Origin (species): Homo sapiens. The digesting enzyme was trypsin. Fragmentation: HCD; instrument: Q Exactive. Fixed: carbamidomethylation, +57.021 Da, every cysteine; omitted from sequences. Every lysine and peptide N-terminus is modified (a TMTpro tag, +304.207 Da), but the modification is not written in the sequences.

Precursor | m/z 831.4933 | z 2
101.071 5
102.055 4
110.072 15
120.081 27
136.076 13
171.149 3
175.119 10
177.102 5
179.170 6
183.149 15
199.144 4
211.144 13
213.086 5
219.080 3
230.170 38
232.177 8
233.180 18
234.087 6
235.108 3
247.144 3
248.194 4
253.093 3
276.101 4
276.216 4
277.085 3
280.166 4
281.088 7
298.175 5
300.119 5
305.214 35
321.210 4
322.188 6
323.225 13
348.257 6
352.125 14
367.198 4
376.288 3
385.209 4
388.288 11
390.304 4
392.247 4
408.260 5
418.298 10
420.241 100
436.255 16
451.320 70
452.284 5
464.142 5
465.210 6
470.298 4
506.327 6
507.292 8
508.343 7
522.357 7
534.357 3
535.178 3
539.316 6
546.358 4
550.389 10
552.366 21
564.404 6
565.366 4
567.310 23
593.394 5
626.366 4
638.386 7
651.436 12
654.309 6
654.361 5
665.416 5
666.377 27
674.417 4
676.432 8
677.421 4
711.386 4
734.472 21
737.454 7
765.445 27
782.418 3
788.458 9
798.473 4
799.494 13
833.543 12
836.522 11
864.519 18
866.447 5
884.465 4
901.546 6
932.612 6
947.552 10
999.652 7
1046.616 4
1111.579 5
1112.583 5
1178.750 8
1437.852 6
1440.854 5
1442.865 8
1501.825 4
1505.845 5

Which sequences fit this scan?
N[+0.9840]FVVVM[+15.9949]VTK
Reliability: very strong, 99%

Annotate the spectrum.
120.081 imm. F
305.214 whole tag
392.247 a1
420.241 b1
451.320 y1
534.357 y2-H2O
539.316 a2
552.366 y2
567.310 b2
638.386 a3
651.436 y3
666.377 b3
734.472 y4-CH4SO
737.454 a4
765.445 b4
798.473 y4
799.494 precursor-CH4SO++
833.543 y5-CH4SO
836.522 a5
864.519 b5
932.612 y6-CH4SO
947.552 b6-CH4SO
1046.616 b7-CH4SO
1178.750 y8-CH4SO

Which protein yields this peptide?
UV excision repair protein RAD23 homolog A (RAD23A, P54725), residues 70 to 78; number of other genes with the same peptide: 1.